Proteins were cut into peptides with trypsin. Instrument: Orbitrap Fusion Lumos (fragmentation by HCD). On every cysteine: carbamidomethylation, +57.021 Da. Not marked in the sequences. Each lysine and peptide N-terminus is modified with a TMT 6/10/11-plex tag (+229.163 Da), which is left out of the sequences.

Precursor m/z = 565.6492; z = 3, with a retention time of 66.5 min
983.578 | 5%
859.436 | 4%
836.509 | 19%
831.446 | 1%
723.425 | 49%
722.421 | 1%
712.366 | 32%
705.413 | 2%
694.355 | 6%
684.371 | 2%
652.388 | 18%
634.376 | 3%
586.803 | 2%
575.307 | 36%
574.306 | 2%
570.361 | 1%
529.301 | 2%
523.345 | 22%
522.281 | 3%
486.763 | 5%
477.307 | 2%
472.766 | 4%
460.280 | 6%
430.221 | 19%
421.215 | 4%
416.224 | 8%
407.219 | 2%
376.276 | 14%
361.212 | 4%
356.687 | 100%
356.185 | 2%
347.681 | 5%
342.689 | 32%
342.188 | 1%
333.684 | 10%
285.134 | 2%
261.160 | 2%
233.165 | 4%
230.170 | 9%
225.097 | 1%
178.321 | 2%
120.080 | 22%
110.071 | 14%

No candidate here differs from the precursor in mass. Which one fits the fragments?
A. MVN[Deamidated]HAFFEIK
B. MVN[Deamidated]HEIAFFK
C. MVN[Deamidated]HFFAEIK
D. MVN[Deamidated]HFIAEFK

Result: D, MVN[Deamidated]HFIAEFK. Matched b and y ions stand at 7 for A, 10 for B, 10 for C and 16 for D.

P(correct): 99%
Peaks accounted for: b4++ = 356.69, y4 = 723.43, b3 = 575.31, b4 = 712.37, imm. F = 120.08, y2 = 523.35, y5 = 836.51, b5++ = 430.22, y3 = 652.39, y1 = 376.28, imm. H = 110.07, whole tag = 230.17, b4-H2O = 694.36, b2 = 460.28, y6 = 983.58, b4-H2O++ = 347.68, b6++ = 486.76, FI-CO internal = 233.17, b5 = 859.44, b1 = 361.21, b5-H2O++ = 421.22, y3-H2O = 634.38, b7++ = 522.28, a4 = 684.37, HF internal = 285.13, y4-H2O = 705.41, FI internal = 261.16, b8++ = 586.80